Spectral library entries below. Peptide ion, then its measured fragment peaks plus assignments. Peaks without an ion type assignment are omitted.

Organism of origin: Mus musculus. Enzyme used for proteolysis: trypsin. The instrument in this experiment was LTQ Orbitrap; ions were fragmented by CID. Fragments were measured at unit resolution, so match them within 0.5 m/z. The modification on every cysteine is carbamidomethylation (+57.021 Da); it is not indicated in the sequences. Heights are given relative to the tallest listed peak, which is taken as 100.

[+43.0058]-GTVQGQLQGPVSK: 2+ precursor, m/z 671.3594
BEGIN PEAKS
1108.27;54 <b11>
1041.44;44 <y10>
913.42;53 <y9>
912.29;60 <b9>
896.48;11 <y9-17>
855.23;29 <b8>
837.42;27 <b8-18>
727.31;64 <b7>
662.53;37 <prec-18^2>
621.42;19 <y12^2>
615.44;52 <y6>
612.46;11 <y12-18^2>
570.75;9 <y11^2>
521.44;10 <y10^2>
487.40;100 <y5>
430.33;32 <y4>
411.22;7 <b4-18>
301.04;24 <b3>
283.05;14 <b3-18>
234.10;21 <y2>
216.00;8 <y2-18>
END PEAKS
Reliability: highly likely